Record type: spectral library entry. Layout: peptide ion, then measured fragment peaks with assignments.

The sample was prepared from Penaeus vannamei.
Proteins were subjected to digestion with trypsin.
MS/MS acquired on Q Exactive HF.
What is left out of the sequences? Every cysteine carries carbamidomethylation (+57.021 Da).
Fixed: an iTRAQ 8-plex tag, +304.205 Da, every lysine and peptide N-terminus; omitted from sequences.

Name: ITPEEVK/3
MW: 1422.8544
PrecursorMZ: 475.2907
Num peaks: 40
102.055 16 imm(E)
110.071 13
143.101 15
143.110 7
145.099 28
145.110 6
153.109 9
163.110 7
183.112 7
199.107 30 int(TP)
201.122 6
201.182 33
219.192 36
227.102 44 int(PE)
259.091 4 int(EE)
275.694 5 y2^2
285.697 5
305.209 29 whole tag
328.150 7 int(TPE)
356.144 30 int(PEE)
362.228 6
390.298 10 a1
417.291 7
418.294 74 b1
444.257 6 y5-H2O^2
447.317 5
450.312 6
451.315 100 y1
453.263 10 y5^2
491.346 6 a2
501.331 46 b2-H2O
519.341 54 b2
550.383 36 y2
661.414 6 y3-H2O
679.427 21 y3
745.436 20 b4
790.459 7 y4-H2O
808.469 11 y4
846.483 4 a5
874.480 21 b5
ID confidence: confident, 99%

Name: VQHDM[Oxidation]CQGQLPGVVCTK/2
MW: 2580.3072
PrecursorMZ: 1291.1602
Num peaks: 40
139.086 31
141.094 19
145.100 12
147.110 19
149.116 26
201.183 28
203.183 31
205.190 43
219.192 12
221.194 16
223.201 26
254.149 15 int(PGV)
305.208 27 whole tag
353.217 11 int(PGVV)
376.280 15 a1
404.276 67 b1
451.313 52 y1
532.335 48 b2
552.361 26 y2
641.395 17 a3
669.393 30 b3
702.815 15 b9^2
712.392 55 y3
727.362 11
759.356 11 b10^2
784.419 51 b4
811.459 29 y4
844.416 12
867.453 11 b5-CH4SO
1064.603 100 y7
1155.539 13 b7-CH4SO
1177.694 20
1212.549 21
1259.156 47 precursor-CH4SO^2
1340.633 34
1362.748 11
1404.610 18 b9
1405.633 11
1453.714 35
1517.704 17 b10
ID confidence: confident, 99%

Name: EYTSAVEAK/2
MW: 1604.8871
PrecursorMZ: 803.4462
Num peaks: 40
139.086 13
141.092 15
143.098 25
145.099 35
145.110 15
147.109 18
157.096 12
158.081 11
159.103 12
160.087 17
163.097 12
163.111 21
175.118 28
188.109 12
201.182 100
203.183 25
205.190 14
219.192 57
219.737 23
221.192 15
253.078 16
305.208 24 whole tag
434.252 55 b1
451.312 33 y1
490.286 19
522.349 18 y2
589.354 20
597.312 16 b2
688.422 28
689.388 15
690.383 42
699.432 16
703.452 61
704.417 21
714.389 12
785.411 26 b4
786.365 50
856.435 22 b5
956.496 11
1301.691 23
ID confidence: confident, 99%